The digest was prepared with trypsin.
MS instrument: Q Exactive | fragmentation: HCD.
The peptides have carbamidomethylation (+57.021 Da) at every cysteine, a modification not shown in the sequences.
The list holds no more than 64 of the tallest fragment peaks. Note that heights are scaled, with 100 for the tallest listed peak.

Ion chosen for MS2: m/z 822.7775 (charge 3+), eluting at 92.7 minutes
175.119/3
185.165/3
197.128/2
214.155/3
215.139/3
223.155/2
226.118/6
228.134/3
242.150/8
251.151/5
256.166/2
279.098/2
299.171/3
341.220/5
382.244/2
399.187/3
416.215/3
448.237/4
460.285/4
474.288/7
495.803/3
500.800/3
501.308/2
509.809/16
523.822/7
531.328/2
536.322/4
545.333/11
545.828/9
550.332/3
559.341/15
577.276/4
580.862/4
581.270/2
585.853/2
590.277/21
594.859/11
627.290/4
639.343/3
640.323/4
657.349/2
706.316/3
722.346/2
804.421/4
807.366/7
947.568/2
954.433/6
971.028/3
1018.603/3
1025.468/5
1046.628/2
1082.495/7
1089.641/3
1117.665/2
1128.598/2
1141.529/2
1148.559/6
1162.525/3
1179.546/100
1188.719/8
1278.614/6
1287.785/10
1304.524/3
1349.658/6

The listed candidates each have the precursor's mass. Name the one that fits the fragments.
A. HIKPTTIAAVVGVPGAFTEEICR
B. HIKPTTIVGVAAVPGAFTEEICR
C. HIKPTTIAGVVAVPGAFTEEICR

Which one? B, HIKPTTIVGVAAVPGAFTEEICR.

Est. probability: 0.99
What each peak is: 175.119 y1 +R; 448.237 y3 +IC; 577.276 y4 +E; 706.316 y5 +E; 807.366 y6 +T; 954.433 y7 +F; 1025.468 y8 +A; 1082.495 y9 +G; 1179.546 y10 +P; 590.277 y10++; 1278.614 y11 +V; 1349.658 y12 +A; 251.151 b2 +HI; 947.568 b9; 474.288 b9++; 1046.628 b10 +V; 523.822 b10++; 1117.665 b11 +A; 559.341 b11++; 1188.719 b12 +A; 594.859 b12++; 1287.785 b13 +V; 1162.525 y10-NH3; 581.270 y10-H2O++; 550.332 b11-H2O++; 585.853 b12-H2O++; 223.155 a2; 197.128 internal VP; 215.139 internal TI; 226.118 internal PGA; 228.134 internal GVA; 242.150 internal VAA; 256.166 internal VGV; 299.171 internal GVAA; 341.220 internal VAAV